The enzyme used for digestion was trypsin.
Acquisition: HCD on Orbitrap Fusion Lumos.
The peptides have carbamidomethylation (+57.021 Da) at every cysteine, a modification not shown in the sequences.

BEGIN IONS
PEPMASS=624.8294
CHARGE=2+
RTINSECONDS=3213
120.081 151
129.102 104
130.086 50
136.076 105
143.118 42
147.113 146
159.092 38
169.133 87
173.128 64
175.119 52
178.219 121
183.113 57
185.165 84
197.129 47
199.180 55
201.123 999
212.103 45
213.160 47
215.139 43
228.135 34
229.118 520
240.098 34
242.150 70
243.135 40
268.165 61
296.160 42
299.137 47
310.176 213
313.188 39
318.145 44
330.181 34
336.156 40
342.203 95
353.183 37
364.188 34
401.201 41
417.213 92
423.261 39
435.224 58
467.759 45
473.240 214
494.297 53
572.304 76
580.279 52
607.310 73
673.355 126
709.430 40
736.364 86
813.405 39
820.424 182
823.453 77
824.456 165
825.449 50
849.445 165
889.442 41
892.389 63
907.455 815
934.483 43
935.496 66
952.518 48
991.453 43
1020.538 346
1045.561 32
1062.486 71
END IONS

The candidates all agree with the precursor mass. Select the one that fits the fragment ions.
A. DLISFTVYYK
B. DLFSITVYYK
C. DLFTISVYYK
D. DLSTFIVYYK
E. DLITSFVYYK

A: DLISFTVYYK. Matching b and y ions: 10 for A, 7 for B, 6 for C, 6 for D and 8 for E.

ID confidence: confident
Explained peaks: imm. F (120.08); y1-H2O (129.10); y1-NH3 (130.09); imm. Y (136.08); y1 (147.11); a2 (201.12); b2 (229.12); y2 (310.18); SFT-H2O internal (318.15); SFT internal (336.16); b3 (342.20); TVY internal (364.19); SFTV internal (435.22); y3 (473.24); y4 (572.30); y5 (673.36); y6 (820.42); y7-H2O (889.44); y7 (907.46); y8 (1020.54)